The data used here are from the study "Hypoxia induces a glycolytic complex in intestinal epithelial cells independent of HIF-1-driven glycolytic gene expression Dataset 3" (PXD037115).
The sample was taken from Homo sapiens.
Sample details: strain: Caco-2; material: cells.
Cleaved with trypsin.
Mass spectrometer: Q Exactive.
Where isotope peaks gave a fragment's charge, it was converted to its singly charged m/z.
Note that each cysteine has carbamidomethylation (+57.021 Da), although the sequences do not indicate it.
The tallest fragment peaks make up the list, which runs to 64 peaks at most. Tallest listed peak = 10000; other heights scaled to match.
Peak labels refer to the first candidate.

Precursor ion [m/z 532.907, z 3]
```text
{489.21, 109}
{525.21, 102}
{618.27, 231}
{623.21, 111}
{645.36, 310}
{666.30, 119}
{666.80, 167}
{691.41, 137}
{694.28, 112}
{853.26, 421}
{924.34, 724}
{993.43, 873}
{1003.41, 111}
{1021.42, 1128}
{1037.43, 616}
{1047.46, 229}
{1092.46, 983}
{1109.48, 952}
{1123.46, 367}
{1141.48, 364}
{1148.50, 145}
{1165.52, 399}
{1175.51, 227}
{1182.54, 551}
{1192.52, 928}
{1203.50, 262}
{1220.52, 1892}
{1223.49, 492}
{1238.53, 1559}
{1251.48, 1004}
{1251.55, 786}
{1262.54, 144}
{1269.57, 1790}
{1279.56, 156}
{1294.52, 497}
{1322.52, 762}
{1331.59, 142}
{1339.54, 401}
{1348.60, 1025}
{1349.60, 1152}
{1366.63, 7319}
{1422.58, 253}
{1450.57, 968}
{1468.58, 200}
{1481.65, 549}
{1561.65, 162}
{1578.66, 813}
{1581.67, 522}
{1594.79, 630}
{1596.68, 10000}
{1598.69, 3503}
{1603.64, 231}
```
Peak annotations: no assignments
Peptide: no peptide assigned